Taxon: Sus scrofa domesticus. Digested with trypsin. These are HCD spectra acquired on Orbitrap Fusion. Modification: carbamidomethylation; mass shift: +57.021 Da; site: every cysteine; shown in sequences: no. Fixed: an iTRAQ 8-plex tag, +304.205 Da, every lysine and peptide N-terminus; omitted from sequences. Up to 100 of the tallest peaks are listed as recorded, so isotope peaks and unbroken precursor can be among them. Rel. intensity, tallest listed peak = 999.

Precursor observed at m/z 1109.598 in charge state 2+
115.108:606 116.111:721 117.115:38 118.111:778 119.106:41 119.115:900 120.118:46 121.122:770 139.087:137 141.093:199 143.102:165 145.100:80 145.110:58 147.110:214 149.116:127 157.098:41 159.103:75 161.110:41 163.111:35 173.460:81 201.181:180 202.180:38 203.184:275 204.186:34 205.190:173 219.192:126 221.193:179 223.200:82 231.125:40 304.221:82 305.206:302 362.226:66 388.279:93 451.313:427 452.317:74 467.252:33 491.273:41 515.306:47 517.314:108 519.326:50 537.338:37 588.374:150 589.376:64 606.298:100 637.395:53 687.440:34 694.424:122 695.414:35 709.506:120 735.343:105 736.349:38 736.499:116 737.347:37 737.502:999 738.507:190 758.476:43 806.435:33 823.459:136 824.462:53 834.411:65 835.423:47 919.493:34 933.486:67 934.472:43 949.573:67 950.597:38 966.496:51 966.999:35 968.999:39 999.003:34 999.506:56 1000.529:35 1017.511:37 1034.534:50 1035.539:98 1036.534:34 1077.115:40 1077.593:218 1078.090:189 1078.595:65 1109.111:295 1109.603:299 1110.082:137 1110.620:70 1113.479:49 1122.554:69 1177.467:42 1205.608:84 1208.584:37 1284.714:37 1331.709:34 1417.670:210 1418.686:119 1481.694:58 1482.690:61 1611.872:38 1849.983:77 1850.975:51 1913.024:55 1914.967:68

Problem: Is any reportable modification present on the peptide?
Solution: Yes; oxidation on M4.

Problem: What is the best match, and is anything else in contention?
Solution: KPDM[Oxidation]SPDEGWK (confidence 99%)

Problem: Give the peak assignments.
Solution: 737.502 b1, 119.115 tag reporter, 118.111 tag reporter, 121.122 tag reporter, 116.111 tag reporter, 115.108 tag reporter, 451.313 y1, 1109.603 prec 2+, 1077.593 prec-CH4SO 2+, 738.507 b1 M+1, 1078.090 prec-CH4SO 2+ M+1, 823.459 y4, 694.424 y3, 709.506 a1, 1035.539 y6, 1205.608 y8-CH4SO, 452.317 y1 M+1, 1122.554 y7, 949.573 b3, 1078.595 prec-CH4SO 2+ M+2, 1482.690 y10 M+1, 1481.694 y10, 637.395 y2, 824.462 y4 M+1, 120.118 tag reporter, 119.106 tag reporter, 117.115 tag reporter, 1017.511 y6-H2O, 1036.534 y6 M+1, 806.435 y4-NH3

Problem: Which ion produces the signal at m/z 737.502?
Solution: For m/z 737.502, the assignment is b1: the first residue (K), charge 1+.

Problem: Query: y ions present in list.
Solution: y1, y2, y3, y4, y6, y7 and y10.